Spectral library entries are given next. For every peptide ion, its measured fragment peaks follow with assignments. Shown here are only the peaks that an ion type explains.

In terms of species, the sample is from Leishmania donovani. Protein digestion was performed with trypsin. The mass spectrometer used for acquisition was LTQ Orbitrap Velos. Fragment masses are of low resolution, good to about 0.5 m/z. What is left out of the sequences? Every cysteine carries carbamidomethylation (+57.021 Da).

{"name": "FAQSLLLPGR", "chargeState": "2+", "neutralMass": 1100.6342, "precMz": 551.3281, "x": [175.05, 219.09, 312.21, 329.16, 347.20, 416.28, 434.24, 442.26, 555.36, 556.37, 642.38, 660.38, 668.46, 755.49, 773.41, 774.52], "i": [4, 10, 5, 99, 11, 5, 5, 96, 100, 21, 17, 47, 13, 42, 40, 5], "label": ["y1+", "b2+", "y3-NH3+", "y3+", "b3+", "b4-H2O+", "b4+", "y4+", "y5+", "y5+ isotope", "b6-H2O+", "b6+", "y6+", "y7+", "b7+", "b7+ isotope"]}
P(correct): 0.99

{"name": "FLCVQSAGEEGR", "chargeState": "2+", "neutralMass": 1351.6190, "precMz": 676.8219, "x": [232.13, 233.13, 421.23, 547.31, 631.37, 648.28, 705.34, 806.41, 816.39, 833.47, 932.48, 1121.42], "i": [24, 30, 21, 48, 48, 37, 79, 13, 15, 100, 47, 18], "label": ["y2+", "a2+", "b3+", "y5+", "b5-NH3+", "b5+", "y7+", "b7+", "y8-NH3+", "y8+", "y9+", "b10+"]}
P(correct): 0.99